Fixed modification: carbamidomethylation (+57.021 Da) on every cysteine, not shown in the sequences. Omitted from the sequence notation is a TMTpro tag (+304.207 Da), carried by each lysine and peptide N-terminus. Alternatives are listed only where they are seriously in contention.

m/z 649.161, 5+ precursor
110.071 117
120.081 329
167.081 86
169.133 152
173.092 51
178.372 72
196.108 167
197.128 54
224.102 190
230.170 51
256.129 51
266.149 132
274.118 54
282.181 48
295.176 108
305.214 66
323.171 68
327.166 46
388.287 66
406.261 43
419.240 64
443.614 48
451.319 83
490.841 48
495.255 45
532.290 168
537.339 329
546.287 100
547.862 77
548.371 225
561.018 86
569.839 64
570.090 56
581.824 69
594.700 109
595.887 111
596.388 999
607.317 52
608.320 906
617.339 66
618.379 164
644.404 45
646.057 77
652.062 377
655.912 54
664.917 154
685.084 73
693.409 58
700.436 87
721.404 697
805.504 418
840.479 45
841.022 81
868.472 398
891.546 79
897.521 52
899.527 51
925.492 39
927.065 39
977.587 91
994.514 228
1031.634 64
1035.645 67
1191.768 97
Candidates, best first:
1) TSDIFGS(ph)PVTATAPLAHPNKPK (very high)
Molecular formula: C125[13C]21H237N30[15N]6O43P
Bonds covered: 18 of 21
Organism: Mus musculus
Residues whose order the peaks leave open: S2-D3, S7-P8, P14-L15
Marked peaks:
* 110.071 = immonium H
* 120.081 = immonium F
* 169.133 = internal PV-28
* 173.092 = internal TA
* 197.128 = internal PV
* 282.181 = internal APL
* 305.214 = intact tag
* 406.261 = b1
* 419.240 = internal PLAH
* 443.614 = y6(3+)
* 451.319 = y1
* 490.841 = y3(2+)
* 537.339 = y9(3+)
* 547.862 = y4(2+)
* 548.371 = y2
* 561.018 = y10(3+)
* 594.700 = y11(3+)
* 596.388 = y5(2+)
* 608.320 = b3
* 618.379 = y12(3+)
* 644.404 = internal PNK
* 652.062 = y13(3+)
* 664.917 = y6(2+)
* 685.084 = y14(3+)
* 693.409 = a4
* 700.436 = y7(2+)
* 721.404 = b4
* 805.504 = y9(2+)
* 840.479 = a5
* 841.022 = y10(2+)
* 868.472 = b5
* 891.546 = y11(2+)
* 925.492 = b6
* 927.065 = y12(2+)
* 977.587 = y13(2+)
* 994.514 = b7-98
* 1191.768 = y5

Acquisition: Sample source (organism): Mus musculus. Recorded for this sample: material: pancreas tissue; extract: phosphopeptide enrichment (Fe-NTA). The proteins had been digested by trypsin. Instrument used: Orbitrap Fusion Lumos. Fragmentation used: HCD.